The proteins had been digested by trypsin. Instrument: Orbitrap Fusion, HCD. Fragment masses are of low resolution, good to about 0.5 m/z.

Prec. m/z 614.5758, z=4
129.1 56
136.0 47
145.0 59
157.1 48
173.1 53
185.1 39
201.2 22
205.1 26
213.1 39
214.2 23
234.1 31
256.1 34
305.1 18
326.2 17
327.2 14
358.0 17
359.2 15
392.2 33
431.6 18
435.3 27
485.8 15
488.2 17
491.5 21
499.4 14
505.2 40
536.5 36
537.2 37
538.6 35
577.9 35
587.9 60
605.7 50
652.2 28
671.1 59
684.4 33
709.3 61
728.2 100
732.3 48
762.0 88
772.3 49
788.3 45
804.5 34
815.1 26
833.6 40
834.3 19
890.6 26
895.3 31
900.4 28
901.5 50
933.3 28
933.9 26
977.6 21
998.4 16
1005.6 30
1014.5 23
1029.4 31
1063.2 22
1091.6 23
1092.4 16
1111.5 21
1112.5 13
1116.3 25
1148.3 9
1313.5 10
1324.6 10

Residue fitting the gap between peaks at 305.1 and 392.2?
Between the peaks lies a gap of 87.1, matching serine (S), for which the residue mass is 87.0.

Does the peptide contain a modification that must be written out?
No, nothing to report.

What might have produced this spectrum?
ATTGDGSSILDRAVIEHNLLSASK [99%]

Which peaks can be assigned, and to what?
y21+++: 728.2
y22+++: 762.0
y20+++: 709.3
b12++: 587.9
y19+++: 671.1
a2+: 145.0
y1-H2O+: 129.1
b2+: 173.1
b9-H2O+: 772.3
y7+: 732.3
y5+: 505.2
y15++: 833.6
b3-H2O+: 256.1
y4+: 392.2
y2+: 234.1
y19++: 1005.6
y17++: 933.3
y8++: 435.3
y21++: 1091.6
y20++: 1063.2
y10+: 1111.5
y3+: 305.1
y5-NH3+: 488.2
y9+: 998.4
y10+ 13C: 1112.5

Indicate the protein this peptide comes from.
COP9 signalosome complex subunit 4 (cops4.L, A2RRW9), residues 291 to 314; it is shared, with other genes numbering 1.

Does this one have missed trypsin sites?
1 in total, after R12.